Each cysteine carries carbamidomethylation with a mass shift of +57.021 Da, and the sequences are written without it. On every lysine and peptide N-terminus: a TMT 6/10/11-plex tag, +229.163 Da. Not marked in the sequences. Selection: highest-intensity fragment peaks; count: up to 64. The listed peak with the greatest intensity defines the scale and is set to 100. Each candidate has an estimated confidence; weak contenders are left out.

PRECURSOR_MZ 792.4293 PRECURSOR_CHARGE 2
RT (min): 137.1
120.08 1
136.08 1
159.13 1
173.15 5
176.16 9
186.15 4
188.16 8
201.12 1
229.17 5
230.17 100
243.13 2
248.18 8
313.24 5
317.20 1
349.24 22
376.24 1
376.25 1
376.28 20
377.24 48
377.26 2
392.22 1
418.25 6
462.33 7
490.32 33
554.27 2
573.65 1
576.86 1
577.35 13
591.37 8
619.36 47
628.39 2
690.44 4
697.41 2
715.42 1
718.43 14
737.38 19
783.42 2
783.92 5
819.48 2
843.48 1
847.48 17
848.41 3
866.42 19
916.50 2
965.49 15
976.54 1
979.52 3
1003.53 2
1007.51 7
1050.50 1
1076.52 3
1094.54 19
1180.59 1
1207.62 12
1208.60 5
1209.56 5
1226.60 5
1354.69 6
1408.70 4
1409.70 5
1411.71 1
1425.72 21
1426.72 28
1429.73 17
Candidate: FIEVECSNK (prob. 0.99)
Mods: only the fixed ones | Precursor error: +0.6 ppm | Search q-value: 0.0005 | From protein: Cytosolic non-specific dipeptidase (CNDP2, Q96KP4) | Organism: Homo sapiens
Peak labels:
230.17,tag ion
377.24,b1+
619.36,b3+
490.32,b2+
349.24,a1+
376.28,y1+
1094.54,b7+
737.38,y4+
866.42,y5+
847.48,b5+
965.49,y6+
718.43,b4+
577.35,y3+
1207.62,y8+
591.37,a3+
1007.51,b6+
462.33,a2+
690.44,a4+
1076.52,b7-H2O+
979.52,a6+
848.41,y5-H2O+
819.48,a5+
783.42,parent-H2O++
243.13,IE internal
120.08,immonium F

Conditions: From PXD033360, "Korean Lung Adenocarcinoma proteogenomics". Sample organism: Homo sapiens. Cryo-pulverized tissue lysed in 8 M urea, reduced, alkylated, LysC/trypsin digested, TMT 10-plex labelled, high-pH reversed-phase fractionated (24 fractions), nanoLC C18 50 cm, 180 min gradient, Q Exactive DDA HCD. The enzyme used for digestion was trypsin. Instrument: Q Exactive; fragmentation: HCD.